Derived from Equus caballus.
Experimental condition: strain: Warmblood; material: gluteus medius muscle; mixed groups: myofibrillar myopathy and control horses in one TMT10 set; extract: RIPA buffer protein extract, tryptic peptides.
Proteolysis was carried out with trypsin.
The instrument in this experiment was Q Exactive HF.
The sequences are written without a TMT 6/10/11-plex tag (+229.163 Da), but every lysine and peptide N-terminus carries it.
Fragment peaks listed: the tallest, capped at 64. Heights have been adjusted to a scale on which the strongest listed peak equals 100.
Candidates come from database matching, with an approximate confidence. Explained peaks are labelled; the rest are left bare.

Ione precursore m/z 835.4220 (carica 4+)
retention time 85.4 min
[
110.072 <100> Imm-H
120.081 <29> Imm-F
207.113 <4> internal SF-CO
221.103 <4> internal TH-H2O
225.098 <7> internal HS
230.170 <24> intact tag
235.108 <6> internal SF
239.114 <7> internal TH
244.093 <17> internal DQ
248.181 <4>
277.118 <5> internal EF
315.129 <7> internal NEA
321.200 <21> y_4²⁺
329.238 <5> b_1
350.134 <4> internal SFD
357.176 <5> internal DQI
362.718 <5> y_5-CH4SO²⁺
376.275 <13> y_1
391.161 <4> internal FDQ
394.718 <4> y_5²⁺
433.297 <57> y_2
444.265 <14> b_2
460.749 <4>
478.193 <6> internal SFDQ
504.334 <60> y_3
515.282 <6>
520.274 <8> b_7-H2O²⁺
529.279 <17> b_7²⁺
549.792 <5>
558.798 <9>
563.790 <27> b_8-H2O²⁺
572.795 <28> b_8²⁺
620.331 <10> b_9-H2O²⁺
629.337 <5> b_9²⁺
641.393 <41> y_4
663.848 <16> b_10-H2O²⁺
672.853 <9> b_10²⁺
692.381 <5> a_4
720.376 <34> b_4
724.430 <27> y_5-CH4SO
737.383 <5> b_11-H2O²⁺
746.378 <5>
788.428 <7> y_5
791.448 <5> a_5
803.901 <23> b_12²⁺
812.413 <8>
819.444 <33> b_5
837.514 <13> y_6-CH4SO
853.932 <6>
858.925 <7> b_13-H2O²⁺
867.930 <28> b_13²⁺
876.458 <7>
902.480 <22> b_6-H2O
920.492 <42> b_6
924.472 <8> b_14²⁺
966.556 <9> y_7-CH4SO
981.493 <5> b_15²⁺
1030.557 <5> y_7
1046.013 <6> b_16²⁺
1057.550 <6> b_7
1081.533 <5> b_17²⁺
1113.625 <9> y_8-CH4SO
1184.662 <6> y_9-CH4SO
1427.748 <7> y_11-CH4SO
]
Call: VDEFVTHSLSFDQINEAFELM[+15.9949]HAGK
Confidence: near certain
Other candidates: nothing close
Molecular formula: C144[13C]8H230N34[15N]2O46S
Monoisotopic mass: 3337.6695 Da
Precursor mass error: -3.2 ppm
Cleavages seen: 21 of 24
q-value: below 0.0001
Protein: Alcohol dehydrogenase class-3 (ADH5, P19854)
Position in protein: 342-366
Observed mass: 3337.659 Da
Stretches of unproven order: E3-F4, F11-D12, E19-L20